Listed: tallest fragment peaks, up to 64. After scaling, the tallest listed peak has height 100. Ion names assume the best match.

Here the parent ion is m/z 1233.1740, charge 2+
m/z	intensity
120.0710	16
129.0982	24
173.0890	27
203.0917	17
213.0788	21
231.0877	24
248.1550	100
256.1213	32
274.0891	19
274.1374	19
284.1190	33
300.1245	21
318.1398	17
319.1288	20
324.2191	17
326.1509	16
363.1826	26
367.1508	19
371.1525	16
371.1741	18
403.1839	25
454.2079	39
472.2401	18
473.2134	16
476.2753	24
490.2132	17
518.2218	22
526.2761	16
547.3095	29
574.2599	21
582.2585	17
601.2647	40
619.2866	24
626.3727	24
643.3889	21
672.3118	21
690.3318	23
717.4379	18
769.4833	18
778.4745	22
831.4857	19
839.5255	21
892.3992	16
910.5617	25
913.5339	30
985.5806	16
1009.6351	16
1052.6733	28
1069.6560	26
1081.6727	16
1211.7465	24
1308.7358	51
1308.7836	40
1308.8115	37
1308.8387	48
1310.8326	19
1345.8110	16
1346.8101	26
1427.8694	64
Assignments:
mz,ion
363.1826,y3
476.2753,y4
547.3095,y5
913.5339,y9
1069.6560,y10
778.4745,y14^2
173.0890,b2
274.1374,b3
403.1839,b4
490.2132,b5
Best match: TATESFASDPILYRPVAVALDTK (strong, 90%)
Theoretical neutral mass: 2464.2850 Da
Mass error: +19.7 ppm
Share of listed intensity explained: 16%
Cleavages seen: 10 of 22
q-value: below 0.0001
From protein: Pyruvate kinase PKM (PKM, P14618)
Position in protein: 93-115
Observed mass: 2464.333 Da

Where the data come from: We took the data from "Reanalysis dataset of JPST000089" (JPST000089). Sample origin: Homo sapiens. Experimental condition: strain: TIG-120; material: dermal fibroblast cells. Proteolytic enzyme: trypsin. Recorded on TripleTOF 5600.